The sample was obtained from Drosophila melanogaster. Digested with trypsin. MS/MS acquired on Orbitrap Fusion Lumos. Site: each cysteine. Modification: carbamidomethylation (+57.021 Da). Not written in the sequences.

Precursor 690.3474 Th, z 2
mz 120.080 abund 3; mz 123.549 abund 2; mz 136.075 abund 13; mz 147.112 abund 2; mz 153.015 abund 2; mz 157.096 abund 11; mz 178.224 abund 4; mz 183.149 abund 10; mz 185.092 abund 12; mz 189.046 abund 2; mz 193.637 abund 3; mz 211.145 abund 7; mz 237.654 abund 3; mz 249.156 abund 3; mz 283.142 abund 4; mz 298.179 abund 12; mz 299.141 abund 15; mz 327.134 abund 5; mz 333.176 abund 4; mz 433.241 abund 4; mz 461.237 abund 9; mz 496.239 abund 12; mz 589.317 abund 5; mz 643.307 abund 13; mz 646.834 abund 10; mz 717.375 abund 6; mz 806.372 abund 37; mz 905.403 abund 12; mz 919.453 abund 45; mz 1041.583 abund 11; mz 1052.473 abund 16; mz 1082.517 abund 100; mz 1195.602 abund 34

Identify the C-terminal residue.
K = lysine.

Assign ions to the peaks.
{"F immonium": 120.08, "Y immonium": 136.08, "y1": 147.11, "a2": 157.10, "int. PI-CO": 183.15, "b2": 185.09, "int. PI": 211.15, "b3": 298.18, "y3": 333.18, "a4": 433.24, "b4": 461.24, "y4": 496.24, "y5": 643.31, "y10++": 646.83, "y6": 806.37, "y7": 919.45, "y8": 1082.52, "y9": 1195.60}

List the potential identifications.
{"SPIYIYFYGEK": 0.99}

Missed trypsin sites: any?
No site was missed.